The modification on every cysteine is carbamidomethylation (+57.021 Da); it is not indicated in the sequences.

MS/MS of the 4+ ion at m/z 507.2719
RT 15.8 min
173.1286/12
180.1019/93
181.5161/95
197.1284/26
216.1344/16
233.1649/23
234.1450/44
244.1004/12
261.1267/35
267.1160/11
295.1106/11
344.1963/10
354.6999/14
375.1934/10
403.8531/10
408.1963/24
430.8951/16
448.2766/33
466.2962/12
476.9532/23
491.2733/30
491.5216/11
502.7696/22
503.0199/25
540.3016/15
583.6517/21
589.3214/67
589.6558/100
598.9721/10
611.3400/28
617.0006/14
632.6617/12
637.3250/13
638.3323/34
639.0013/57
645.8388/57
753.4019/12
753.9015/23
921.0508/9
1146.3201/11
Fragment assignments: b2-64 = 197.13, y2-18 = 216.13, y2 = 234.15, b2 = 261.13, internal M[+15.9949]F-28 = 267.12, internal M[+15.9949]F = 295.11, b3-64 = 344.20, y6^2+ = 354.70, b3 = 408.20, y12^3+ = 430.90, y4 = 448.28, prec-64^4+ = 491.27, prec-64^4+ 13C = 491.52, prec-18^4+ = 502.77, prec-17^4+ = 503.02, y15^3+ = 540.30, y16^3+ = 589.32, y16^3+ 13C = 589.66, y5 = 611.34, y12-17^2+ = 637.33, y17^3+ = 638.33, y12^2+ = 645.84, y14^2+ = 753.40
Putative peptide: LM[+15.9949]FLSKPEKGNGPYTISK - high, 99%
Elemental formula: C92H148N22O27S | Calculated mass: 2025.0605 Da | Error: -1.0 ppm | Explained intensity: 59% | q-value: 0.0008 | Source protein: Fungal lipase-type domain-containing protein (CHLRE_09g390615v5, A0A2K3DE56) | Residues: 426-443 | Residues whose order the peaks leave open: S5-K6, P7-G12, T15-I16, S17-K18

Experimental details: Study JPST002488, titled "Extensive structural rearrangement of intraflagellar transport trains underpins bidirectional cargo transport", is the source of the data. Organism(s): Chlamydomonas reinhardtii. Conditions of this sample: strain: CC-4422 (dhc1b-3, mt+); genotype: dhc1b-3 temperature-sensitive dynein-2 heavy chain mutant; material: cilia; treatment: 34 °C for 10 hours, in situ DSSO cross-linking; medium: Tris-acetate-phosphate (TAP); extract: DSSO cross-linked peptides, size exclusion chromatography fraction; fraction: SEC B2. Enzymatic digestion was performed using trypsin. MS/MS acquired on Orbitrap Eclipse.